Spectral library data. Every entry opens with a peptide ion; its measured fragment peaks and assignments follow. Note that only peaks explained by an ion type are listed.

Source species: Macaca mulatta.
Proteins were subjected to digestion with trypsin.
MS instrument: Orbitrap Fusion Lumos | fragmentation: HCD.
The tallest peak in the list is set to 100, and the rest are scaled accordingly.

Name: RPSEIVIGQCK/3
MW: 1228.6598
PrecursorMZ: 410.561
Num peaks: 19
129.102 10 y1-H2O
147.113 7 y1
186.087 10 internal-GQ
250.122 22 y2
254.160 8 b2
274.646 6 y5²⁺
289.095 6 internal-GQC
341.193 5 b3
361.156 5 y3-NH3
378.178 5 y3
435.202 69 y4
442.241 16 a4
470.236 100 b4
548.287 53 y5
555.326 28 a5
583.321 70 b5
647.352 21 y6
654.396 20 a6
682.388 27 b6
Confidence: 99%

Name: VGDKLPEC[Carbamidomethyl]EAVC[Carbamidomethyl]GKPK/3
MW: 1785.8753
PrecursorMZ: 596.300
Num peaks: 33
157.097 13 b2
186.125 11 internal-GK
218.060 9 internal-C[Carbamidomethyl]G
244.166 51 y2
260.109 8 internal-VC[Carbamidomethyl]
301.154 11 internal-GDK
344.695 16 y6²⁺
346.154 29 internal-C[Carbamidomethyl]GK
387.133 9 internal-PEC[Carbamidomethyl]
400.223 11 b4
414.236 37 internal-GDKL
429.284 31 y4
495.294 12 b5-H2O
513.306 37 b5
514.740 23 b9²⁺
516.179 12 internal-PEC[Carbamidomethyl]E
524.753 11 y9²⁺
587.216 13 internal-PEC[Carbamidomethyl]EA
589.315 100 y5
637.799 29 y11²⁺
688.384 64 y6
694.345 12 y12²⁺
739.401 30 b7
759.418 69 y7
815.901 19 y14²⁺
835.402 9 y15-H2O²⁺
844.414 63 y15²⁺
888.460 26 y8
899.433 17 b8
1028.481 24 b9
1048.491 21 y9
1099.508 46 b10
1274.586 55 y11
Confidence: 99%